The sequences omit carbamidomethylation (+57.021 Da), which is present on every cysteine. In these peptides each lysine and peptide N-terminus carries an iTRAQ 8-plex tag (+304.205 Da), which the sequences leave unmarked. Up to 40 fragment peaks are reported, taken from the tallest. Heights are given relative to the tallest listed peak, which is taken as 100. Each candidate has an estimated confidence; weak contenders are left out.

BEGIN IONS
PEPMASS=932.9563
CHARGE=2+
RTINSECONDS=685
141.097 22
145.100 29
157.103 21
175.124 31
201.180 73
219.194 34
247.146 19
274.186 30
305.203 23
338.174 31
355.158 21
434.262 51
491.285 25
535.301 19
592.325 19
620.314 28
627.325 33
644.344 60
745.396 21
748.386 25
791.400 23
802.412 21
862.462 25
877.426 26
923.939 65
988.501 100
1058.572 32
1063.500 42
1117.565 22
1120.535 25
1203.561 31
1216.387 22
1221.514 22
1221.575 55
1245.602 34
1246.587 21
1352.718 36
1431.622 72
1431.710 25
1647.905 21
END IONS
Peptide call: EGEQEWGTPGSEVR
Certainty: 0.99
Other possibilities: none
Modifications: only the fixed ones; Formula: C72[13C]7H121N22[15N]O29; Theoretical neutral mass: 1863.8906 Da; Error: +4.0 ppm; Matched intensity: 59%; Bonds covered: 10 of 13; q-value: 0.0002; Observed mass: 1863.898 Da
What each peak is: 988.501 y9, 1431.622 y13, 923.939 prec-H2O++, 644.344 y6, 1221.575 b8, 434.262 b1, 1063.500 b6, 1245.602 y11, 627.325 y6-NH3, 175.124 y1, 1203.561 b8-H2O, 274.186 y2, 620.314 b3, 877.426 b5, 491.285 b2, 1120.535 b7, 748.386 b4, 745.396 y7, 802.412 y8, 592.325 a3

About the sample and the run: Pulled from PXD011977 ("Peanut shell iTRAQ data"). Derived from Arachis hypogaea. iTRAQ-labelled peptides pooled, fractionated by high-pH (pH 9.8) reversed-phase HPLC on a Prominence system, fractions analysed on a TripleTOF 5600. Sample conditions: run type: fraction series; material: shell; extract: high-pH reversed-phase peptide fraction; itraq channels: mixed treatment conditions. Digestion was done with trypsin. The peptides were measured on TripleTOF 5600.